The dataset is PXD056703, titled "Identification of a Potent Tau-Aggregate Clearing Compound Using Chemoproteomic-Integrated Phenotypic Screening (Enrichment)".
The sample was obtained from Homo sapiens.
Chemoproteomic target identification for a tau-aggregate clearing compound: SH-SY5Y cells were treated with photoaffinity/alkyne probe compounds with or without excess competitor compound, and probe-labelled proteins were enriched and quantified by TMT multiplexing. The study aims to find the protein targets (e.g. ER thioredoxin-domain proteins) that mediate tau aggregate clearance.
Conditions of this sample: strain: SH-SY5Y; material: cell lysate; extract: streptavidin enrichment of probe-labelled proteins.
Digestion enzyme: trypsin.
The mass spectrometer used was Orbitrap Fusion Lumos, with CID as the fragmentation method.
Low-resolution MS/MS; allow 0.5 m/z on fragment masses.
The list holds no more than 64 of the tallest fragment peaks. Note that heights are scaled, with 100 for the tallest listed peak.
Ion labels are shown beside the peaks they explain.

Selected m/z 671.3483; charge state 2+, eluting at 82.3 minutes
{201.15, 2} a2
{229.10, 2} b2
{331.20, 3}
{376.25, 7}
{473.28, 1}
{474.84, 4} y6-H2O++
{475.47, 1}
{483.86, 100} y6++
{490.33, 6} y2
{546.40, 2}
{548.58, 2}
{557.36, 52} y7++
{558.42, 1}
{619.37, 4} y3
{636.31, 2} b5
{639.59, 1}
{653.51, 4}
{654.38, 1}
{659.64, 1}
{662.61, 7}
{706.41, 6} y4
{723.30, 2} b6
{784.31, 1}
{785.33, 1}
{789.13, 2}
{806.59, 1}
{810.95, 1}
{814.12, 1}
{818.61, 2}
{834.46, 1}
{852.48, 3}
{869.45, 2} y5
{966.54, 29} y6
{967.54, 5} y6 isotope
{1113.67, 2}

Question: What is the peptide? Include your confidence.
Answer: DIFPYSENK(+229.16) - 0.99

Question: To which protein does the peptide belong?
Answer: PC4 and SFRS1-interacting protein (PSIP1, O75475), residues 57 to 65.

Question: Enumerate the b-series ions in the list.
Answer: b2, b5 and b6.

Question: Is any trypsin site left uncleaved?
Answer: No.